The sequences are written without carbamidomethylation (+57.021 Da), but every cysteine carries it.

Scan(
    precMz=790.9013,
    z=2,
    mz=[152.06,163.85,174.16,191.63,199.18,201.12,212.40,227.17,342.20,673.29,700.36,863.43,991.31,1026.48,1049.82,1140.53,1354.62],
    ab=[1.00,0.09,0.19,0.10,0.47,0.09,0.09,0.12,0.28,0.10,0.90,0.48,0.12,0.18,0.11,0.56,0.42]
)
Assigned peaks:
- 700.36: y6
- 863.43: y7 +Y
- 1026.48: y8 +Y
- 1140.53: y9 +N
- 1354.62: y11 +DV
- 227.17: b2 +II
- 342.20: b3 +D
- 199.18: a2
Candidate sequences: {"IIDVNYYPVEEAR": "almost certain"}
Calculated monoisotopic mass: 1579.7882 Da | Error: -0.1 ppm | Share of listed intensity explained: 64% | Bonds covered: 6 of 12 | Protein: Ribonucleoside-diphosphate reductase large subunit (rnr-1, Q03604) | Taxon: Caenorhabditis elegans

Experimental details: The sample comes from Caenorhabditis elegans. Sample details: material: whole worm lysate, RNA bait pulldown; time: gravid adult; medium: NGM plates with E. coli HB101. The digesting enzyme was trypsin. Instrument of acquisition: Q Exactive. Fragment peaks have been charge-reduced to 1+ wherever their charge could be determined.